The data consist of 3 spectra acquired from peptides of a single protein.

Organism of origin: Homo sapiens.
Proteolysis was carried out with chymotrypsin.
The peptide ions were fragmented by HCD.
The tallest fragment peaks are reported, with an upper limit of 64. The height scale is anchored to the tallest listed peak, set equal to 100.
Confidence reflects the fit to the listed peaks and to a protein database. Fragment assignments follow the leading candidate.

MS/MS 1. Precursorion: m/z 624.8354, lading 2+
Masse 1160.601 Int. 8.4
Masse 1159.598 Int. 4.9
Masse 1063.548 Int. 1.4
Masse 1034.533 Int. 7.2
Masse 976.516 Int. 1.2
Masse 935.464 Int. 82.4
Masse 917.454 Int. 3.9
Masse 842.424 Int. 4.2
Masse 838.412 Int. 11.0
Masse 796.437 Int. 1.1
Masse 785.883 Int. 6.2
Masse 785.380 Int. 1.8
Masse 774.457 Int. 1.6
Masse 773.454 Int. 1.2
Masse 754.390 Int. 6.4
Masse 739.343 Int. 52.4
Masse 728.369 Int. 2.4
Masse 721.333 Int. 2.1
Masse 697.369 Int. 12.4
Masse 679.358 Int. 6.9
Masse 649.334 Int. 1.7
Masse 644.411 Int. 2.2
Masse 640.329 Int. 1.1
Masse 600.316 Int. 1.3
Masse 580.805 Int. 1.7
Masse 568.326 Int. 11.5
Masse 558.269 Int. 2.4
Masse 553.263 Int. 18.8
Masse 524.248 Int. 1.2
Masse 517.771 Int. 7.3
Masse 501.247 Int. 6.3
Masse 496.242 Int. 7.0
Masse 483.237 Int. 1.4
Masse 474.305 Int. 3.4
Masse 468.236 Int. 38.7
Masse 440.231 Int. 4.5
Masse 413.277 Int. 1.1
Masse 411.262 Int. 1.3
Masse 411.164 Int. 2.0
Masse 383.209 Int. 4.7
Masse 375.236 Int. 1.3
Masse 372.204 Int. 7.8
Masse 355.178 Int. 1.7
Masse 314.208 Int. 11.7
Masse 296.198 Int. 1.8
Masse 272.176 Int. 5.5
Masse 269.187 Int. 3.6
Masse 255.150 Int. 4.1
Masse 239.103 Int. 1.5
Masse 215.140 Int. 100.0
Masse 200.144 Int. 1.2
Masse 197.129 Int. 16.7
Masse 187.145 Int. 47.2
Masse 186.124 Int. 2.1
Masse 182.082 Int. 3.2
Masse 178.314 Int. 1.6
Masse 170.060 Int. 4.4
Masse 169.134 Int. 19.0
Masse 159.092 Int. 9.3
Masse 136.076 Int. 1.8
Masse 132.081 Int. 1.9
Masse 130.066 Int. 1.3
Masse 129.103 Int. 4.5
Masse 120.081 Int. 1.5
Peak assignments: 182.082 = y1+; 239.103 = y2+; 496.242 = y4+; 553.263 = y5+; 739.343 = y6+; 838.412 = y7+; 935.464 = y8+; 468.236 = y8++; 1034.533 = y9+; 517.771 = y9++; 215.140 = b2+; 314.208 = b3+; 411.262 = b4+; 721.333 = y6-H2O+; 917.454 = y8-H2O+; 197.129 = b2-H2O+; 296.198 = b3-H2O+; 187.145 = a2+; 186.124 = int GK; 372.204 = int WGK; 383.209 = int PVW; 440.231 = int PVWG; 501.247 = int WGKE; 568.326 = int PVWGK; 697.369 = int PVWGKE; 136.076 = imm(Y); 159.092 = imm(W)
Top candidate: TLVPVWGKEGY
Estimated confidence: confident, 99%

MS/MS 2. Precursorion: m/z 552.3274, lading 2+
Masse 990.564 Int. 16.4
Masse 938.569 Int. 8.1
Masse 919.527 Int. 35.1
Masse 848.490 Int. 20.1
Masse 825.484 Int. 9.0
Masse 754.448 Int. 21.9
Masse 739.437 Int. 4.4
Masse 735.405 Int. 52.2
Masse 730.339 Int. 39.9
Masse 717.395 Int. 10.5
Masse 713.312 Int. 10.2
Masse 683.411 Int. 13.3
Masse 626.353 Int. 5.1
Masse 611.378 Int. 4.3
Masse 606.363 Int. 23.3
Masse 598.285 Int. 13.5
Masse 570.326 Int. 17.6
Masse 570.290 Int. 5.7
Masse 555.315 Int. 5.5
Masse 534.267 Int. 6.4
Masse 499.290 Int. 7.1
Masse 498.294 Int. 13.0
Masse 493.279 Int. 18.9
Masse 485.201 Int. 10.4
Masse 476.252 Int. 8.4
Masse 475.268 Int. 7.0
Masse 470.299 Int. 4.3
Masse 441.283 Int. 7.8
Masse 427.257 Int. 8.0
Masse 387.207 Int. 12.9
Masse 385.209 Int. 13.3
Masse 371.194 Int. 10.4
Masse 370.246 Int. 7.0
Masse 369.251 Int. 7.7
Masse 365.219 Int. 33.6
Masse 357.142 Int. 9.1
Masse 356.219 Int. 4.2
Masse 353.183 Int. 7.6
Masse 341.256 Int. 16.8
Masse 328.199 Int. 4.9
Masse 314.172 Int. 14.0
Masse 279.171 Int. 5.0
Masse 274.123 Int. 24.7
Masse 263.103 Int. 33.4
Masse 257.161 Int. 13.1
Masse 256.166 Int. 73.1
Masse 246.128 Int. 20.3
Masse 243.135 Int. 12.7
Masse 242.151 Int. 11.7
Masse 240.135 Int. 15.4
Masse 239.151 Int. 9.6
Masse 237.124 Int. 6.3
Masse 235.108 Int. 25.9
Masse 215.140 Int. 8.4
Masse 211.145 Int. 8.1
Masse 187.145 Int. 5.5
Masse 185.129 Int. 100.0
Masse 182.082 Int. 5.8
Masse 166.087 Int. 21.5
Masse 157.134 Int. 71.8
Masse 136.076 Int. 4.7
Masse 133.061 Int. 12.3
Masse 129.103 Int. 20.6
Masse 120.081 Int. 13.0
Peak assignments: 166.087 = y1+; 237.124 = y2+; 365.219 = y3+; 493.279 = y4+; 606.363 = y5+; 735.405 = y6+; 848.490 = y7+; 919.527 = y8+; 990.564 = y9+; 185.129 = b2+; 256.166 = b3+; 369.251 = b4+; 498.294 = b5+; 611.378 = b6+; 739.437 = b7+; 938.569 = b9+; 475.268 = y4-H2O+; 476.252 = y4-NH3+; 717.395 = y6-H2O+; 157.134 = a2+; 341.256 = a4+; 470.299 = a5+; 215.140 = int IE-CO; 242.151 = int IQ; 243.135 = int IE; 257.161 = int QK; 314.172 = int AIE; 328.199 = int QKA; 353.183 = int EIQ-H2O; 356.219 = int IEI; 370.246 = int IQK; 371.194 = int EIQ; 385.209 = int AAIE; 427.257 = int AIEI; 441.283 = int IQKA; 499.290 = int EIQK; 120.081 = imm(F)
Top candidate: LAAIEIQKAF
Estimated confidence: confident, 99%

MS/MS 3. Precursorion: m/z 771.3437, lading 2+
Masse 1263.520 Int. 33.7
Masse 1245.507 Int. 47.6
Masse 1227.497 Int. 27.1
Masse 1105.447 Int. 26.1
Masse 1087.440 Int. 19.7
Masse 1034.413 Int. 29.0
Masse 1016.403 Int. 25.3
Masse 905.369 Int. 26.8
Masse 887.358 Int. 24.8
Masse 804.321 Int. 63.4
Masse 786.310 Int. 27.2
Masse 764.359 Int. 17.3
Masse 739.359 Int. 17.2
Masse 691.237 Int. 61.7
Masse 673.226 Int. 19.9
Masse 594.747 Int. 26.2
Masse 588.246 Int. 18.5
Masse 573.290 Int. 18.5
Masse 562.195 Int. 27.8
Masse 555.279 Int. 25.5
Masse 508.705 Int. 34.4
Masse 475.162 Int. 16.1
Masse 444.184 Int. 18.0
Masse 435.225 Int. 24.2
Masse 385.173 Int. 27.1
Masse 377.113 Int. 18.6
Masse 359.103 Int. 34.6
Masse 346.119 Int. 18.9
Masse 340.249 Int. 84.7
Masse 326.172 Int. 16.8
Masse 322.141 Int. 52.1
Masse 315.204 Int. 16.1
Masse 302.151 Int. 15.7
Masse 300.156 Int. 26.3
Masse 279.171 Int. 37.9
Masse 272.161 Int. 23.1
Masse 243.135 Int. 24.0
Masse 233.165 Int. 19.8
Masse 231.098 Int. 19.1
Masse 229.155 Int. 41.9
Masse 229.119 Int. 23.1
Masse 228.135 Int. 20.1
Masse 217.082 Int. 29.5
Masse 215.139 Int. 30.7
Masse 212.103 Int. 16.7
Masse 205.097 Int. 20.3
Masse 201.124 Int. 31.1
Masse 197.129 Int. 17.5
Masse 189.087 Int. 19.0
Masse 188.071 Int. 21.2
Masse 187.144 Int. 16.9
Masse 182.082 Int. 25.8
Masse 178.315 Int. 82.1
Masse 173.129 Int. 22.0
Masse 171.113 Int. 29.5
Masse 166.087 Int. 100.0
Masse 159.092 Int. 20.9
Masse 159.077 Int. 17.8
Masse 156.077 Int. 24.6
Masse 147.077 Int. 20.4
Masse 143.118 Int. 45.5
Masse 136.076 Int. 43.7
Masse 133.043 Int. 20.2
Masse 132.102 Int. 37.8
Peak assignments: 166.087 = y1+; 279.171 = y2+; 217.082 = b2+; 377.113 = b3+; 562.195 = b5+; 691.237 = b6+; 804.321 = b7+; 905.369 = b8+; 1034.413 = b9+; 1105.447 = b10+; 1263.520 = b12+; 359.103 = b3-H2O+; 673.226 = b6-H2O+; 786.310 = b7-H2O+; 887.358 = b8-H2O+; 1016.403 = b9-H2O+; 1087.440 = b10-H2O+; 1245.507 = b12-H2O+; 189.087 = a2+; 272.161 = int TGI; 346.119 = int C[Carbamidomethyl]GQ; 475.162 = int C[Carbamidomethyl]GQE; 133.043 = imm(C(cam))
Top candidate: DTC[Carbamidomethyl]GQEITEATGIF
Estimated confidence: confident, 99%

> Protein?
Biotinidase (BTD, P43251).

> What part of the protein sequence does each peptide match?
LAAIEIQKAF (279-288), TLVPVWGKEGY (404-414), DTCGQEITEATGIF (469-482).

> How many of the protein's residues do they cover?
In residues: 35 of 543, or 6%.